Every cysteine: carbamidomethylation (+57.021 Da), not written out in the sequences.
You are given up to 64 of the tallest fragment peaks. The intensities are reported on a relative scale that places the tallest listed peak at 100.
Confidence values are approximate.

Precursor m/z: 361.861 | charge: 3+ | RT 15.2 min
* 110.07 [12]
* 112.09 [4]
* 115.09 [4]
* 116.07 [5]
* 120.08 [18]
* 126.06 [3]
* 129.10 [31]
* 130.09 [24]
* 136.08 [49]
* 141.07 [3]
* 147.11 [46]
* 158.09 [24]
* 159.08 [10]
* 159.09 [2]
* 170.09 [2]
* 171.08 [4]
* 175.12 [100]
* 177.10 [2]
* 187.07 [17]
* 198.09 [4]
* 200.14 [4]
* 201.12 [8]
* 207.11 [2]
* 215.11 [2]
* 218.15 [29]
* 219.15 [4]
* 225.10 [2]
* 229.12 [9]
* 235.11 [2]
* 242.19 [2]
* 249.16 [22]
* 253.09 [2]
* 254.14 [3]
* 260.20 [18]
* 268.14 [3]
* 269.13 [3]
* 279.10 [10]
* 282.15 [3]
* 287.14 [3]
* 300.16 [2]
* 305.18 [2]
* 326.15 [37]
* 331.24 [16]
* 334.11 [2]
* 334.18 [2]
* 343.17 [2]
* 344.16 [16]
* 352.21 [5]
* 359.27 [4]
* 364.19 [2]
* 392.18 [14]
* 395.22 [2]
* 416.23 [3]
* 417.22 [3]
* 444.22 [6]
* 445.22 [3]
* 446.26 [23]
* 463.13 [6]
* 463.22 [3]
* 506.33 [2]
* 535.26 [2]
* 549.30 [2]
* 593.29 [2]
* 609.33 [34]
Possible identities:
* QS[Dehydrated]LSHMLSAK, probability 0.50
* QSLS[Dehydrated]HMLSAK, probability 0.35
These differ only in where the modification sits.
Source protein: Coatomer subunit beta (COPB1, P53618)
Observed mass: 1082.561 Da
Fragment matches, taking the likeliest candidate: 110.07 imm(H), 129.10 y1-H2O, 130.09 y1-NH3, 147.11 y1, 170.09 a2, 198.09 b2, 200.14 y2-H2O, 201.12 y2-NH3, 218.15 y2, 268.14 b5(2+), 305.18 y3, 535.26 b5, 549.30 y5

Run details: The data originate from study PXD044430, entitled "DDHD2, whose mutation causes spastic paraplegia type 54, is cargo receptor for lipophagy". The specimen is from Homo sapiens. Recorded for this sample: strain: 293T; material: cell lysate; genotype: FLAG-DDHD2 overexpression; treatment: oleic acid; extract: anti-FLAG immunoprecipitation. Digestion protease: trypsin. Instrument = Orbitrap Fusion Lumos; fragmentation = HCD.